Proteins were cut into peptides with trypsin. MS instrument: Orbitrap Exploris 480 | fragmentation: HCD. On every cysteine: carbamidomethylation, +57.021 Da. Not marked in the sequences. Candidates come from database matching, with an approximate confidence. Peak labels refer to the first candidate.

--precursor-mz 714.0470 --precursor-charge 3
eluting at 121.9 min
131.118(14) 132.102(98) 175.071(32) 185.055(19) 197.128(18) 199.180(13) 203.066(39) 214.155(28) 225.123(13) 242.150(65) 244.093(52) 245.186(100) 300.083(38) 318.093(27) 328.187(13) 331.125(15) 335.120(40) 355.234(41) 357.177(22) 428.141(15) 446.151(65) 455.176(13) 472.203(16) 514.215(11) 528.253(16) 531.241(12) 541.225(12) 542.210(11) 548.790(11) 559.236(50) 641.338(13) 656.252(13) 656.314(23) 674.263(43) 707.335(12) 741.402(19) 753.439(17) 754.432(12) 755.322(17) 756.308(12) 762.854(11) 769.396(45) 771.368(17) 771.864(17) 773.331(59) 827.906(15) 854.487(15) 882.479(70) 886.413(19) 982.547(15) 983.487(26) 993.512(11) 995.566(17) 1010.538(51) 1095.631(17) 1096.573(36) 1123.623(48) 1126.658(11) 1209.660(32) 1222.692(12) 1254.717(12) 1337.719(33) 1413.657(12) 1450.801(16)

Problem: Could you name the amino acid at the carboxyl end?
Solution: Leucine or isoleucine (L/I)

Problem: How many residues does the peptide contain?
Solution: Residue count: 18.

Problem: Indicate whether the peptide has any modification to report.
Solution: No, none to report.

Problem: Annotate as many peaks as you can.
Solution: [(245.186, "y2"), (132.102, "y1"), (242.150, "int. QL"), (446.151, "b4"), (773.331, "b7"), (244.093, "int. DQ"), (559.236, "b5"), (674.263, "b6"), (355.234, "y3-H2O"), (203.066, "b2"), (300.083, "b3-H2O"), (175.071, "a2"), (214.155, "int. QL-CO"), (318.093, "b3"), (357.177, "int. DQL"), (185.055, "b2-H2O"), (886.413, "b8"), (771.864, "b13++ 13C"), (755.322, "b7-H2O"), (771.368, "b13++"), (472.203, "int. DQLD"), (528.253, "int. QENR"), (331.125, "int. SDQ"), (428.141, "b4-H2O"), (827.906, "b14++"), (656.252, "b6-H2O"), (328.187, "int. LDV"), (756.308, "b7-NH3"), (707.335, "b12++"), (541.225, "b5-H2O"), (531.241, "a5"), (1413.657, "b12"), (1254.717, "y10"), (762.854, "b13-NH3++"), (542.210, "b5-NH3"), (1126.658, "y9")]

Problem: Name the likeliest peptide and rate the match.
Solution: DSDQLDVIQENRQLLQLL [99%]

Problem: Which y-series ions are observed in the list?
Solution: y1, y2, y9 and y10.

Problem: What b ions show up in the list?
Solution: b2, b3, b4, b5, b6, b7, b8, b12, b13 and b14.

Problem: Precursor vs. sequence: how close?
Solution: Since the calculated m/z is 714.0463, the error works out to +0.9 ppm.

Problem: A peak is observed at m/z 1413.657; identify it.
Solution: The peak at m/z 1413.657 is assigned to b12, which represents the first 12 residues (DSDQLDVIQENR), charge 1+.